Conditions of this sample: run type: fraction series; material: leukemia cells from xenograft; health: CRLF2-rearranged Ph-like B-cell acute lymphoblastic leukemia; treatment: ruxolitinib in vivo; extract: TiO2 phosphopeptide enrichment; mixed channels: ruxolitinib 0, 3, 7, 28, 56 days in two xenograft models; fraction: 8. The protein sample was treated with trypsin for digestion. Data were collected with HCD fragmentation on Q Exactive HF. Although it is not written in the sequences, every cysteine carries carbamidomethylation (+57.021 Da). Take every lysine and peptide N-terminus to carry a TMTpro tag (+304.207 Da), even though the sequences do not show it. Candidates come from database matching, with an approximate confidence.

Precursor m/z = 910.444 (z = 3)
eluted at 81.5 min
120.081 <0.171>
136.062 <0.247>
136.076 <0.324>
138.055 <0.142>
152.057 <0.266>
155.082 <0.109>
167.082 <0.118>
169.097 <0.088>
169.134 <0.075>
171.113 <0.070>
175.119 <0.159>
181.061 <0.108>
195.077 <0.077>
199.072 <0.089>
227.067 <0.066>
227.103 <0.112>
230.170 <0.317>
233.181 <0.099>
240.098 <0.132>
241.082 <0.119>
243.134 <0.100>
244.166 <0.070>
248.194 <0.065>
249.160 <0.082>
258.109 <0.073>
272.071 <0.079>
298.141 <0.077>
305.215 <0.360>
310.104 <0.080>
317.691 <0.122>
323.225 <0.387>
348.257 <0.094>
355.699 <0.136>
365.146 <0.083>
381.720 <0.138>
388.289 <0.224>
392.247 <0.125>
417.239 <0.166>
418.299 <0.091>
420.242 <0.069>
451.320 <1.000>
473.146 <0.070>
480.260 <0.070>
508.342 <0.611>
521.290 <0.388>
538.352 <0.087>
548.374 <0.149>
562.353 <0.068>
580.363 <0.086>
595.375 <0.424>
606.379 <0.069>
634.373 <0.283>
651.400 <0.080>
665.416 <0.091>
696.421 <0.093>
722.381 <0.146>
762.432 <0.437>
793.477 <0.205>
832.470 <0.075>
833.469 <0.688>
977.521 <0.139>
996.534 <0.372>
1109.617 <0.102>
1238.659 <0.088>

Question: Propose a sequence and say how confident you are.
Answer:
1. SELQAYIEQCQDS[Phospho]PTSGK, probability 0.90

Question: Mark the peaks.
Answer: 136.076 Imm-Y, 240.098 EQ-H2O internal, 243.134 EL internal, 258.109 EQ internal, 305.215 cleaved tag, 392.247 b1, 451.320 y1, 508.342 y2, 521.290 b2, 595.375 y3, 606.379 a3, 634.373 b3, 696.421 y4, 762.432 b4, 793.477 y5, 833.469 b5, 977.521 y7-H3PO4, 996.534 b6, 1109.617 b7, 1238.659 b8